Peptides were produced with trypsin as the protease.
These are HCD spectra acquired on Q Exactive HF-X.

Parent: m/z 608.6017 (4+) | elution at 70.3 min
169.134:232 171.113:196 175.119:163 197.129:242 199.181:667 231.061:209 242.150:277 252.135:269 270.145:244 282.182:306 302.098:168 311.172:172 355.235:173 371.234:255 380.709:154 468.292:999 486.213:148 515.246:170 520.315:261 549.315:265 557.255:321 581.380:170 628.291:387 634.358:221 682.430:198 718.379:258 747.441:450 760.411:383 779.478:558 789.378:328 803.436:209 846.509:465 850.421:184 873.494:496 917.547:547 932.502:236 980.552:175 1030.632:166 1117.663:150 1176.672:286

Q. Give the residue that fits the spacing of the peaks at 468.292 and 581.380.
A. The two peaks differ by 113.088; this matches leucine or isoleucine (L/I), residue mass 113.084.

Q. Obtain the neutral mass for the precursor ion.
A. Take the m/z, subtract 1.00728, multiply what remains by 4, and you get 2430.378 Da.

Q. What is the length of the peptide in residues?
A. Peptide length = 23 residues.

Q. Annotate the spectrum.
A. 175.119 y1; 252.135 int(PAT-H2O); 270.145 int(PAT); 282.182 int(LPA); 311.172 int(PVN); 380.709 b7 2+; 468.292 y4; 549.315 b5; 581.380 y5; 682.430 y6; 760.411 b7; 779.478 y7; 873.494 b8; 980.552 y9; 1176.672 y11

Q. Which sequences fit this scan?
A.
1. LAIHNPNLPATLPVNSPTLPPVR | 0.99
Looks chimeric with: VSLAVLNPYIK (2+, m/z 608.87): 520.315 y4; 634.358 y5; 747.441 y6; 846.509 y7; 917.547 y8; 1030.632 y9; 1117.663 y10